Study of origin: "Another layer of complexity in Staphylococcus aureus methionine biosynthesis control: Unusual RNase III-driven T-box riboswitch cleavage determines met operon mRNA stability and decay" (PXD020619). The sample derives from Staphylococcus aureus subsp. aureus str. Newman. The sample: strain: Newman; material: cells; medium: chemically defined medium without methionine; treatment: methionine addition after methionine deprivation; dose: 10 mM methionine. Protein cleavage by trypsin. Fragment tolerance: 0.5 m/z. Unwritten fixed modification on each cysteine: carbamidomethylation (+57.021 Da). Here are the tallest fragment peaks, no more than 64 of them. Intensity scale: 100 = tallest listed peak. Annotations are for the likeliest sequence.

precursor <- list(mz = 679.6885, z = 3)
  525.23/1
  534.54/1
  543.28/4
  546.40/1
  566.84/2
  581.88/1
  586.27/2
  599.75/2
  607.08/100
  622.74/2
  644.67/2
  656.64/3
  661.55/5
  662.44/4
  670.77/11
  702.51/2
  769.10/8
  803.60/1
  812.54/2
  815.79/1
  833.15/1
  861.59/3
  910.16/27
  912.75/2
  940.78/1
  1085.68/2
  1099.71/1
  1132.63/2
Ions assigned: y14 2+ = 769.10 | y16 2+ +GQ = 861.59 | y17 2+ +P = 910.16 | y17 3+ = 607.08
Match: AFPGQPSIAHDSNIEGLKR
How sure: 90%
Mods: none
Formula: C89H141N27O28
Precursor mass error: -0.1 ppm
Backbone bonds with an ion: 3 of 18
Precursor neutral mass: 2036.044 Da
Residues the ladder does not order: A1-F2, G4-Q5, P6-R19